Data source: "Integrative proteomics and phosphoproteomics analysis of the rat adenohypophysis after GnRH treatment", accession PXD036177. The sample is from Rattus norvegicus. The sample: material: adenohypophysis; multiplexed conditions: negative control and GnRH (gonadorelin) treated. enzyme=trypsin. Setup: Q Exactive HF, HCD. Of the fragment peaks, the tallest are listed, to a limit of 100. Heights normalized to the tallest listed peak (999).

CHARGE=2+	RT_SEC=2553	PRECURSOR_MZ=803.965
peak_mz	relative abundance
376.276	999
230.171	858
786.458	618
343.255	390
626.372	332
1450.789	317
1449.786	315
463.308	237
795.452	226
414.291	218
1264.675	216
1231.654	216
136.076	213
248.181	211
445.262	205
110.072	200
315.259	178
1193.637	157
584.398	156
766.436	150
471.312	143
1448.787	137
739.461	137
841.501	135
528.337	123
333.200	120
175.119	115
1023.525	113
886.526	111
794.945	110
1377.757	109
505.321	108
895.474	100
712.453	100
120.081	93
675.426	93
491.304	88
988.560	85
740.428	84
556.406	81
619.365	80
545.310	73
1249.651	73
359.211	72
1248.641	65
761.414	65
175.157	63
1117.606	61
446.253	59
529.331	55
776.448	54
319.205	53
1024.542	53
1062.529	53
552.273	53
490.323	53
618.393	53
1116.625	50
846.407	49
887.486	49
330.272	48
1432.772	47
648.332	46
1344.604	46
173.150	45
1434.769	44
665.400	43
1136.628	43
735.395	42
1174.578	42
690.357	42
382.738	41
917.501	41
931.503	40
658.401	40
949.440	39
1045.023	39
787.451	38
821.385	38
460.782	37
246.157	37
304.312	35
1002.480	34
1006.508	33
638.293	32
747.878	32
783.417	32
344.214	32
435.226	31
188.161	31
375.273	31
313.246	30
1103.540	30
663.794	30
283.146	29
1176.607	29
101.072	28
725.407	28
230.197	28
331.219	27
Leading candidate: (+229.16)-LAGIQEFQDK(+229.16)
Posterior probability: 99%
Modifications: a TMT 6/10/11-plex tag on the N-terminus and a TMT 6/10/11-plex tag on K10
Chemical formula: C67[13C]8H121N15[15N]2O21
Theoretical neutral mass: 1605.9132 Da
Backbone bonds with an ion: 9 of 9
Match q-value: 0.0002
Peak labels: y1 (376.276), y2 (491.304), y3 (619.365), y4 (766.436), y5 (895.474), y6 (1023.525), y8 (1193.637), y9 (1264.675), b1 (343.255), b2 (414.291), b3 (471.312), b4 (584.398), b5 (712.453), b6 (841.501), b7 (988.560), b8 (1116.625), b9 (1231.654), y6-NH3 (1006.508), y8-NH3 (1176.607), a1 (315.259), a4 (556.406), parent-NH3²⁺ (795.452), imm. Q (101.072), imm. F (120.081), tag ion (230.171)